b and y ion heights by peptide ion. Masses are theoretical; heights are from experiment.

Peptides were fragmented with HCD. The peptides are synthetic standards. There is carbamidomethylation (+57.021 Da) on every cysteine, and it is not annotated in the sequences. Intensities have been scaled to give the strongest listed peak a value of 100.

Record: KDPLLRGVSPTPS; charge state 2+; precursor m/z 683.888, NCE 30
203.103|100 = y2
244.129|20 = b2
304.150|2 = y3
341.182|2 = b3
401.203|5 = y4
454.266|1 = b4
483.790|3 = b9(2+)
488.235|5 = y5
532.317|3 = b10(2+)
562.327|6 = y11(2+)
582.840|21 = b11(2+)
631.367|3 = b12(2+)
723.451|9 = b6
800.426|3 = y8
879.541|7 = b8
913.510|6 = y9
966.573|8 = b9
1026.594|2 = y10
1123.647|53 = y11
1164.674|26 = b11
1238.674|10 = y12

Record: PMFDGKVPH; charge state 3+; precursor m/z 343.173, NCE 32
156.077|84 = y1
229.101|22 = b2
240.650|2 = y4(2+)
253.130|100 = y2
269.161|13 = y5(2+)
326.674|6 = y6(2+)
352.198|18 = y3
376.169|6 = b3
400.208|13 = y7(2+)
480.293|2 = y4
491.196|6 = b4
537.314|5 = y5
652.341|7 = y6
676.312|2 = b6
799.410|2 = y7

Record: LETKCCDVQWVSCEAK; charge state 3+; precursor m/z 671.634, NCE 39
147.113|49 = y1
218.150|45 = y2
243.134|39 = b2
344.182|4 = b3
347.193|17 = y3
507.223|23 = y4
594.255|100 = y5
632.307|7 = b5
693.324|49 = y6
792.338|5 = b6
879.403|35 = y7
907.365|23 = b7
1006.433|5 = b8
1007.461|6 = y8
1106.530|4 = y9

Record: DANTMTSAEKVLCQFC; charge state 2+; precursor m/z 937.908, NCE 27
179.048|86 = y1
187.071|9 = b2
301.114|12 = b3
326.117|100 = y2
402.162|43 = b4
454.175|25 = y3
533.202|16 = b5
614.206|49 = y4
631.308|5 = b12(2+)
634.250|15 = b6
711.324|7 = b13(2+)
721.282|6 = b7
727.290|13 = y5
775.353|11 = b14(2+)
792.319|5 = b8
826.359|7 = y6
848.887|15 = b15(2+)
921.362|13 = b9
954.454|18 = y7
1083.496|21 = y8
1148.525|43 = b11
1154.533|18 = y9
1241.565|35 = y10
1261.609|56 = b12
1342.613|66 = y11
1421.640|13 = b13
1473.653|19 = y12
1549.698|19 = b14
1574.701|7 = y13
1696.767|5 = b15

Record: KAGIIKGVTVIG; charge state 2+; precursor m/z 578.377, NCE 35
189.123|100 = y2
200.139|17 = b2
257.161|9 = b3
288.192|3 = y3
370.245|46 = b4
384.261|14 = b8(2+)
434.784|26 = b9(2+)
483.329|69 = b5
484.319|63 = b10(2+)
540.861|11 = b11(2+)
611.424|40 = b6
668.445|20 = b7
673.424|9 = y7
767.514|60 = b8
786.508|11 = y8
868.561|49 = b9
956.614|14 = y10
967.630|97 = b10
1027.651|9 = y11

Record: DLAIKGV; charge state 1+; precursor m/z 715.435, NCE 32
229.118|32 = b2
300.155|100 = b3
303.203|48 = y3
413.239|11 = b4
416.287|8 = y4
487.324|3 = y5
598.356|7 = b6
600.408|2 = y6

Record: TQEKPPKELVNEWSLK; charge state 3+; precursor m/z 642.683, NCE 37
147.113|50 = y1
230.114|91 = b2
260.197|31 = y2
292.656|1 = b5(2+)
341.182|2 = b6(2+)
347.229|49 = y3
359.156|19 = b3
438.235|2 = y7(2+)
469.751|7 = b8(2+)
487.251|4 = b4
533.308|39 = y4
584.304|8 = b5
623.346|8 = y10(2+)
662.351|17 = y5
671.872|21 = y11(2+)
697.370|2 = b12(2+)
720.398|100 = y12(2+)
776.394|53 = y6
784.446|5 = y13(2+)
790.409|2 = b13(2+)
809.452|3 = b7
833.925|1 = b14(2+)
848.967|2 = y14(2+)
875.462|39 = y7
890.467|2 = b15(2+)
938.494|4 = b8
988.546|24 = y8
1051.578|4 = b9
1117.589|22 = y9
1245.684|7 = y10
1342.737|14 = y11
1439.789|8 = y12

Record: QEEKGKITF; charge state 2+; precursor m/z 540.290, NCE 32
166.086|43 = y1
258.108|14 = b2
267.134|100 = y2
347.218|4 = y6(2+)
350.685|1 = b6(2+)
380.218|5 = y3
387.151|5 = b3
407.227|2 = b7(2+)
411.740|6 = y7(2+)
457.751|19 = b8(2+)
476.261|3 = y8(2+)
565.334|21 = y5
572.267|9 = b5
693.429|19 = y6
700.362|8 = b6
813.446|11 = b7
822.472|21 = y7
951.515|6 = y8

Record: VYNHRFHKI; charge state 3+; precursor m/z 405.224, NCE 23
132.102|4 = y1
260.197|5 = y2
263.139|5 = b2
419.246|9 = y6(2+)
476.267|52 = y7(2+)
477.738|5 = b7(2+)
541.786|17 = b8(2+)
557.799|100 = y8(2+)
700.425|1 = y5

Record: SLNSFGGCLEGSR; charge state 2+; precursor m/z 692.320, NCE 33
175.119|5 = y1
201.123|21 = b2
262.151|2 = y2
315.166|9 = b3
319.172|20 = y3
402.198|5 = b4
448.215|9 = y4
491.724|2 = y9(2+)
561.299|8 = y5
721.330|8 = y6
778.351|22 = y7
835.373|100 = y8
982.441|41 = y9
1069.473|34 = y10
1183.516|22 = y11

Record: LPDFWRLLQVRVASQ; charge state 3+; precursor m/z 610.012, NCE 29
147.076|8 = y1
211.144|8 = b2
234.108|6 = y2
326.171|3 = b3
408.214|3 = b6(2+)
450.767|3 = y8(2+)
464.756|5 = b7(2+)
507.309|2 = y9(2+)
521.298|3 = b8(2+)
560.315|3 = y5
585.359|5 = y10(2+)
659.383|5 = y6
678.399|18 = y11(2+)
751.933|39 = y12(2+)
787.442|10 = y7
797.964|3 = b13(2+)
809.447|92 = y13(2+)
841.480|5 = b14(2+)
857.973|100 = y14(2+)

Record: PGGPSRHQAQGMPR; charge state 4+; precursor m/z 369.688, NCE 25
136.589|3 = y2(2+)
155.081|5 = b2
175.119|12 = y1
212.103|2 = b3
230.454|1 = b7(3+)
272.172|64 = y2
273.140|28 = b8(3+)
276.648|3 = b6(2+)
296.819|14 = b9(3+)
330.168|13 = y6(2+)
339.506|15 = b10(3+)
345.178|40 = b7(2+)
358.513|15 = b11(3+)
403.212|8 = y3
409.207|39 = b8(2+)
422.216|9 = y11(3+)
441.223|5 = y12(3+)
444.725|35 = b9(2+)
460.234|100 = y4
508.755|5 = b10(2+)
537.265|32 = b11(2+)
552.289|4 = b6
584.294|2 = y10(2+)
588.292|24 = y5
632.820|3 = y11(2+)
659.329|7 = y6
689.348|5 = b7